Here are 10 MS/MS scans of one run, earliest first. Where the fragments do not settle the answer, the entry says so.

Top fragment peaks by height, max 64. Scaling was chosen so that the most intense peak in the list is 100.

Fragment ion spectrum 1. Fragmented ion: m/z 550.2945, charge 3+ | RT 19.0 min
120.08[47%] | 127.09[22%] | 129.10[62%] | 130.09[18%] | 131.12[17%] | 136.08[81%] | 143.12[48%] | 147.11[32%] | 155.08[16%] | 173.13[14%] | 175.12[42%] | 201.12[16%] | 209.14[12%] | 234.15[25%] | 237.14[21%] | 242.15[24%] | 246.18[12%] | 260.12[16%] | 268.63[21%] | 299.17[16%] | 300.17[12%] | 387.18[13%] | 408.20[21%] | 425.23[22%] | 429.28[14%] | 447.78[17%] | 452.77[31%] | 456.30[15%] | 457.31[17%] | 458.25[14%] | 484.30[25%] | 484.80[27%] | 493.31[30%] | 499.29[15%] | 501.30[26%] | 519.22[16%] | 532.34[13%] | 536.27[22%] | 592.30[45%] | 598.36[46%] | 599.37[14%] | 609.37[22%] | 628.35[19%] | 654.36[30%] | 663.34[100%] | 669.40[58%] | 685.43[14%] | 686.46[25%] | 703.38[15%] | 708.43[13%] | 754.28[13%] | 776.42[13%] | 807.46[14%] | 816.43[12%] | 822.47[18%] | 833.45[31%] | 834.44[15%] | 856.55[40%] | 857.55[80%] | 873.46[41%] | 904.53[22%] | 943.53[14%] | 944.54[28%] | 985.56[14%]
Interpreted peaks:
147.11  y1
234.15  y2
592.30  y6
663.34  y7
776.42  y8
833.45  y9
499.29  b5
598.36  b6
669.40  b7
816.43  b8
873.46  b9
129.10  y1-H2O
130.09  y1-NH3
242.15  GIA internal
299.17  GIAG internal
First choice: K[+14.0157]ADIGVAM[+15.9949]GIAGSDVSK
P(correct): 85%
Next best: none in contention

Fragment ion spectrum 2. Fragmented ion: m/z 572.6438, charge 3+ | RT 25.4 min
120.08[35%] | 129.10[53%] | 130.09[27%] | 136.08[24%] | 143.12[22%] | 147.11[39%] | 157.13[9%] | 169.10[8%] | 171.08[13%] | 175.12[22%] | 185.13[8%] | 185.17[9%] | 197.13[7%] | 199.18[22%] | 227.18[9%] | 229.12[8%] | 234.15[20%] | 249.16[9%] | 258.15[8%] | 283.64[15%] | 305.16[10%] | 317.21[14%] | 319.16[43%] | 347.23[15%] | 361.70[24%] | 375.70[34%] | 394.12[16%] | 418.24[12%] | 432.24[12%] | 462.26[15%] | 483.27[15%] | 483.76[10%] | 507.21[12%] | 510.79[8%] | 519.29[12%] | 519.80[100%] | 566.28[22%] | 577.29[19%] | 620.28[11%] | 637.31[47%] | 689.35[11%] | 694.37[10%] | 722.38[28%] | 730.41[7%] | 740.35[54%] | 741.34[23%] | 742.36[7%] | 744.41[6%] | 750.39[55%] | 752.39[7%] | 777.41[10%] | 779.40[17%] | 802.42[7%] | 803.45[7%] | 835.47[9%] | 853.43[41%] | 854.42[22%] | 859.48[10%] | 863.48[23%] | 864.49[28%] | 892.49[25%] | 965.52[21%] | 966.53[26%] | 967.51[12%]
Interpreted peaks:
147.11  y1
234.15  y2
347.23  y3
462.26  y4
577.29  y5
740.35  y6
853.43  y7
966.53  y8
483.76  y8 2+
566.28  b5
283.64  b5 2+
637.31  b6
319.16  b6 2+
750.39  b7
375.70  b7 2+
863.48  b8
432.24  b8 2+
129.10  y1-H2O
130.09  y1-NH3
620.28  b6-NH3
157.13  AL-CO internal
185.13  AL internal
199.18  LI-CO internal
227.18  LI internal
229.12  DL internal
394.12  YDD internal
507.21  IYDD internal
136.08  imm(Y)
First choice: DNGK[+14.0157]HALIIYDDLSK
P(correct): 65%
Next best: D[+14.0157]NGKHALIIYDDLSK, probability 20%
Too few site-determining ions to place the modification firmly.

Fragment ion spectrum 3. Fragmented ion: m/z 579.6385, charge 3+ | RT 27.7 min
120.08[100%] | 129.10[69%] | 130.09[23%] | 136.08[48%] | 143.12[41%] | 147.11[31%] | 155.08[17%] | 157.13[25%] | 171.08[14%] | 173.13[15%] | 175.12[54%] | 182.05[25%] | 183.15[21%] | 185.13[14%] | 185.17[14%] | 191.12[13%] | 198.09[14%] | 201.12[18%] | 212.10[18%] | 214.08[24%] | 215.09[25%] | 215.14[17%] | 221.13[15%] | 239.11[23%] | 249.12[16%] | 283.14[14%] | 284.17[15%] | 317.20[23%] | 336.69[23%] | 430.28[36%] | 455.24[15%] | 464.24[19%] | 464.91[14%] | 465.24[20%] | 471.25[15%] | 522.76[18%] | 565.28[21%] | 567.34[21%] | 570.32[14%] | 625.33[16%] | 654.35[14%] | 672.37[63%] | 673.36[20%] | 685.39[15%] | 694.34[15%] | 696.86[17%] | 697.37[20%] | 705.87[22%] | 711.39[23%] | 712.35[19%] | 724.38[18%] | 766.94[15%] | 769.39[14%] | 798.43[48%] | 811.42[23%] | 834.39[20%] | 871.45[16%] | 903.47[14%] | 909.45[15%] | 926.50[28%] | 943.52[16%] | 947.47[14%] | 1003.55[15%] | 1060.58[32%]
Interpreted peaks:
175.12  y1
317.20  y3
430.28  y4
567.34  y5
284.17  y5 2+
711.39  y7
798.43  y8
926.50  y9
705.87  y13 2+
214.08  b2
464.24  b4
565.28  b5
283.14  b5 2+
712.35  b6
811.42  b7
909.45  y9-NH3
455.24  y9-NH3 2+
696.86  y13-H2O 2+
697.37  y13-NH3 2+
694.34  b6-H2O
120.08  imm(F)
First choice: [+27.9949]-NAIHTFVQSGSHLAAR
P(correct): 85%
Next best: none in contention

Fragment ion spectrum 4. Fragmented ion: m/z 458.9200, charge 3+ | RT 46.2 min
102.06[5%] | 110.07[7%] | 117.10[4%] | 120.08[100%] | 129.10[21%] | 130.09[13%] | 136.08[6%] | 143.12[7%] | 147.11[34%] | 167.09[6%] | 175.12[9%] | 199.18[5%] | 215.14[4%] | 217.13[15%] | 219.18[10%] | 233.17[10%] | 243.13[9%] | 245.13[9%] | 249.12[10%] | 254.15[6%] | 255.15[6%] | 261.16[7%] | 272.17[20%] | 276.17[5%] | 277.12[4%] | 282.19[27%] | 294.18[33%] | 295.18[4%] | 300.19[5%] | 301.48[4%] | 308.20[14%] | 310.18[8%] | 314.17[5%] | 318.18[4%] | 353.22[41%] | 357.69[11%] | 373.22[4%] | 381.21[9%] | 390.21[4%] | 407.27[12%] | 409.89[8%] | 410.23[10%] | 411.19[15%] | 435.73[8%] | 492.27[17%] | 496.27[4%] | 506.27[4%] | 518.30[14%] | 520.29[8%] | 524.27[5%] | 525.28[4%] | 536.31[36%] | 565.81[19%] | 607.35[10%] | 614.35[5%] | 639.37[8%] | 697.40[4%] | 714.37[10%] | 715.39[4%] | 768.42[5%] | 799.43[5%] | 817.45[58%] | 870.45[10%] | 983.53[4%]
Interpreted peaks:
175.12  y1
272.17  y2
373.22  y3
520.29  y4
714.37  y5
357.69  y5 2+
870.45  y7
435.73  y7 2+
983.53  y8
492.27  y8 2+
565.81  y9 2+
614.35  y10 2+
409.89  y10 3+
245.13  b2
255.15  y2-NH3
217.13  a2
110.07  imm(H)
120.08  imm(F)
410.23  y10 3+ 13C
First choice: FPFLGVH[+57.0215]FTPR
P(correct): 90%
Next best: none in contention

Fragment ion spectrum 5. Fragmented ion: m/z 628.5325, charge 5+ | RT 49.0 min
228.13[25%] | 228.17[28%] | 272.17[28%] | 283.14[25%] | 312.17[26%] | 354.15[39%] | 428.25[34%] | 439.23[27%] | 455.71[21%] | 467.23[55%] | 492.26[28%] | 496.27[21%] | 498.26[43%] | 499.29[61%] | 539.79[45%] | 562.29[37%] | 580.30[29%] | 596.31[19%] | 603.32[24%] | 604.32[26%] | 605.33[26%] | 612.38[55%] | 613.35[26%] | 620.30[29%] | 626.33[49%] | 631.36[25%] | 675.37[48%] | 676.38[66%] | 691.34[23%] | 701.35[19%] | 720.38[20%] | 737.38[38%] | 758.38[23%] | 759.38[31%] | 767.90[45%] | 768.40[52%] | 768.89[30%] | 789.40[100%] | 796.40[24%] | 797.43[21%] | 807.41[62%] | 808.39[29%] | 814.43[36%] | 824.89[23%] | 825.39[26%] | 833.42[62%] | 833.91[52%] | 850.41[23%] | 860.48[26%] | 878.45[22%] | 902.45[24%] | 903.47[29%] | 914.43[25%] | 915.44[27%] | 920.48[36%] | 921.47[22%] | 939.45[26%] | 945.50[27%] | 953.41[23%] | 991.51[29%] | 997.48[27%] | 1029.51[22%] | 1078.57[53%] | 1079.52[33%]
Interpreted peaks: none made
First choice: unassigned

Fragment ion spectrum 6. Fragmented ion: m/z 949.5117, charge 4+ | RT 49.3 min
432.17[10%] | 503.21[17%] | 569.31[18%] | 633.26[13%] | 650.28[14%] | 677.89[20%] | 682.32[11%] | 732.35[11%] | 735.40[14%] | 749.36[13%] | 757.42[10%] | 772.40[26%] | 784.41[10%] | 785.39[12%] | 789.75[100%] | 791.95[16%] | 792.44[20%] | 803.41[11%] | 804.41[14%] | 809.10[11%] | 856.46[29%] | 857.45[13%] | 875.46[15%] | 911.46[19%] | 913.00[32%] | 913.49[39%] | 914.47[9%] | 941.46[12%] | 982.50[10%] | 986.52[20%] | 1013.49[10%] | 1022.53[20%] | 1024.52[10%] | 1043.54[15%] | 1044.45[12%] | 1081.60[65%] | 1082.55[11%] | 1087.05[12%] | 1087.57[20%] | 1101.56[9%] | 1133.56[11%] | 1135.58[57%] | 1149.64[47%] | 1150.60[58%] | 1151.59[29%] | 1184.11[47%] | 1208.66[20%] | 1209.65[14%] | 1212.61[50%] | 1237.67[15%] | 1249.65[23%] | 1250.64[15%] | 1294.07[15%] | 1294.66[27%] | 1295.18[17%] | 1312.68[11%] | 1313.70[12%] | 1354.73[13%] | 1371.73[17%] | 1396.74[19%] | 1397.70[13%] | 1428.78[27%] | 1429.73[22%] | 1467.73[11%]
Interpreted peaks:
735.40  y14 2+
791.95  y15 2+
856.46  y16 2+
913.00  y17 2+
986.52  y18 2+
1043.54  y19 2+
1087.05  y20 2+
1135.58  y21 2+
1184.11  y22 2+
789.75  y22 3+
1212.61  y23 2+
569.31  b10 2+
1208.66  b11
1371.73  b12
1354.73  b12-NH3
803.41  b15-NH3 2+
1312.68  b24-NH3 2+
913.49  y17 2+ 13C
First choice: LITKPQNLNDAYGPPSNFLEID[+14.0157]VSNPQTVGVGR[+14.0157]GR
P(correct): 25%
Next best: LITKPQNLNDAYGPPSNFLEIDVSNPQTVGVGR[+14.0157]GR[+14.0157], probability 5%
Too few site-determining ions to place the modification firmly.

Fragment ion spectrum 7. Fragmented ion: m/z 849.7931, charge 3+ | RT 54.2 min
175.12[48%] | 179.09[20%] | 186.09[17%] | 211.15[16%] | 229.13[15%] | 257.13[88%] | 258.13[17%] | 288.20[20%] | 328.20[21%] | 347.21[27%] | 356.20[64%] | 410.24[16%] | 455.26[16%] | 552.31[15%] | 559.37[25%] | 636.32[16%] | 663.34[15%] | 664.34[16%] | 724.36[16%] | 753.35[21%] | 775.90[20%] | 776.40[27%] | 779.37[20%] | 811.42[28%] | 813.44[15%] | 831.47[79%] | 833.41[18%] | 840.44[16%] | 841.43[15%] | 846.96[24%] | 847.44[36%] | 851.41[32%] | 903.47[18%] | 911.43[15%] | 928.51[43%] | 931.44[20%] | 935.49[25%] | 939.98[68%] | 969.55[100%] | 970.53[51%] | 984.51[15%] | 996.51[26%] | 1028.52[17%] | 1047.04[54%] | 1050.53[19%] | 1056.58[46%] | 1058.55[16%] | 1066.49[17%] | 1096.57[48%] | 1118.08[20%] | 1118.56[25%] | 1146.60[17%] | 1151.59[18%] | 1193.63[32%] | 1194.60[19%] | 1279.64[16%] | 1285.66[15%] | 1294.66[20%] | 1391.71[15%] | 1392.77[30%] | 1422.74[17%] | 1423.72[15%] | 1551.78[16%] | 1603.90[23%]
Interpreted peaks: none made
First choice: no peptide assigned

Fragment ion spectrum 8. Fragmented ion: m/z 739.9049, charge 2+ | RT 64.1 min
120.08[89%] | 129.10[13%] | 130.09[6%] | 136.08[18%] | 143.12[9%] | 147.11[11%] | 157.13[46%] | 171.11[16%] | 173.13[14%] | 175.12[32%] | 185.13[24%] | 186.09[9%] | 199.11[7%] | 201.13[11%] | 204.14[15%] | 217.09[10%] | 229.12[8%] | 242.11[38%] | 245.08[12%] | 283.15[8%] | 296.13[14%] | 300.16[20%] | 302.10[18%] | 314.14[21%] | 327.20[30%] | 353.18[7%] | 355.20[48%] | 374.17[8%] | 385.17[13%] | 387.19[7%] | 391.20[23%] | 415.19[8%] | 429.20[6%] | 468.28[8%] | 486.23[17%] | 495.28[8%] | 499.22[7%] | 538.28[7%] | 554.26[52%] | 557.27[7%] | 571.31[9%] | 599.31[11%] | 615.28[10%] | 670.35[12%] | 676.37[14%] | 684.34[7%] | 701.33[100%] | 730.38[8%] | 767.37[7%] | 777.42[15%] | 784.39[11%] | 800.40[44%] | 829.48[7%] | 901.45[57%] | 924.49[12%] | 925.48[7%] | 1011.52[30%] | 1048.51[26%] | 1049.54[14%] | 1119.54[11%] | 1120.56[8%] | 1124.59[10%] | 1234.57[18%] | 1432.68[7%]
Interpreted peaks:
147.11  y1
204.14  y2
676.37  y7
777.42  y8
924.49  y9
1011.52  y10
1124.59  y11
242.11  b2
355.20  b3
468.28  b4
129.10  y1-H2O
130.09  y1-NH3
538.28  b5-NH3
327.20  a3
120.08  imm(F)
First choice: [+27.9949]-VNLLSFTGSTQVGK
P(correct): 85%
Next best: none in contention

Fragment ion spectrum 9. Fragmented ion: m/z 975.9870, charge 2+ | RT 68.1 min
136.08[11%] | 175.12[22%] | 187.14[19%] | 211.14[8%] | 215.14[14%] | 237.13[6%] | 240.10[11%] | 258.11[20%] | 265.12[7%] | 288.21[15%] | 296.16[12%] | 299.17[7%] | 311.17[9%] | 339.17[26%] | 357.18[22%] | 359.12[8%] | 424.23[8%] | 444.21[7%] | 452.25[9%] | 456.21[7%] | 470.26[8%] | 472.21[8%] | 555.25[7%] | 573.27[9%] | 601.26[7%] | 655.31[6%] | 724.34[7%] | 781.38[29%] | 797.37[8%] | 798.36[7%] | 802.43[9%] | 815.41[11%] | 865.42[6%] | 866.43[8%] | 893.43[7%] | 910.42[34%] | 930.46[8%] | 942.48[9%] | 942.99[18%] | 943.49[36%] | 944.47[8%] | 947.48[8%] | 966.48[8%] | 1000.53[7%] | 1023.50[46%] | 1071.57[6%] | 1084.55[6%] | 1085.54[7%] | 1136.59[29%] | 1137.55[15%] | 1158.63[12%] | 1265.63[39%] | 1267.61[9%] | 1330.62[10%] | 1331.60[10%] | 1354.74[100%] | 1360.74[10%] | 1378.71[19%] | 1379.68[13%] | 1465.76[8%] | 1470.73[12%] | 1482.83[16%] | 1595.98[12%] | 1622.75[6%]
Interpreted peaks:
175.12  y1
724.34  y5
781.38  y6
910.42  y7
1023.50  y8
1136.59  y9
1265.63  y10
1378.71  y11
1622.75  y13
215.14  b2
444.21  b4
573.27  b5
311.17  b3-H2O
555.25  b5-H2O
797.37  b7-H2O
798.36  b7-NH3
187.14  a2
359.12  NDE internal
472.21  LNDE internal
First choice: TLNDELEIIEGMK[+27.9949]FDR
P(correct): 90%
Next best: none in contention

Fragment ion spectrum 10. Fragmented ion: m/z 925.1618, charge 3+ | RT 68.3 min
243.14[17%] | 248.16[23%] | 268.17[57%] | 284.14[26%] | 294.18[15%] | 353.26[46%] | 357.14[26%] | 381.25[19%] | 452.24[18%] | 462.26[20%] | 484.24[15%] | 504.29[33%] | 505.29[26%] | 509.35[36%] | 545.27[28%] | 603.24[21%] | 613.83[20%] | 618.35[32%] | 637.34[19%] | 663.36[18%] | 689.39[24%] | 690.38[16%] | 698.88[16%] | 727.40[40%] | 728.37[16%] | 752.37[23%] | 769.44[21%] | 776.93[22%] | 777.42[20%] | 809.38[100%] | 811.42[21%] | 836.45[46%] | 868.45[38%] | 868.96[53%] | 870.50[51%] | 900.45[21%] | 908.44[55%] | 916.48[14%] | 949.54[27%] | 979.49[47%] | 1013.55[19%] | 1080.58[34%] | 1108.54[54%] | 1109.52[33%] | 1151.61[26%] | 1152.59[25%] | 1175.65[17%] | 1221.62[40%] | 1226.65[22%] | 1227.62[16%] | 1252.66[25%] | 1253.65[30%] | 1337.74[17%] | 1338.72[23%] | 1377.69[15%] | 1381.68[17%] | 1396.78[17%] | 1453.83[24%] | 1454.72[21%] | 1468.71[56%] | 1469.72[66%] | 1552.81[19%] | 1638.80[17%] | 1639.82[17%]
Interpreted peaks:
294.18  y2
452.24  y4
637.34  y6
752.37  y7
809.38  y8
908.44  y9
979.49  y10
1108.54  y11
1221.62  y12
1377.69  y14
509.35  b4
870.50  b7
1226.65  b11
613.83  b11 2+
663.36  b12 2+
1396.78  b13
698.88  b13 2+
727.40  b14 2+
1552.81  b15
776.93  b15 2+
505.29  y5-H2O
949.54  b8-H2O
504.29  b9-NH3 2+
690.38  b13-NH3 2+
1152.59  b23-H2O 2+
243.14  IE internal
357.14  PGSD internal
First choice: [+57.0215]-KPLLPYTPGSDVAGVIEAVGDNASAFK
P(correct): 70%
Next best: none in contention

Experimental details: The sample comes from Homo sapiens. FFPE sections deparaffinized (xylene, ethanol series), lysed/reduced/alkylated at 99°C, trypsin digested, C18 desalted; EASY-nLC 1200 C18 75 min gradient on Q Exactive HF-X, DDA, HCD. Digest: trypsin. Peptides were fragmented with HCD.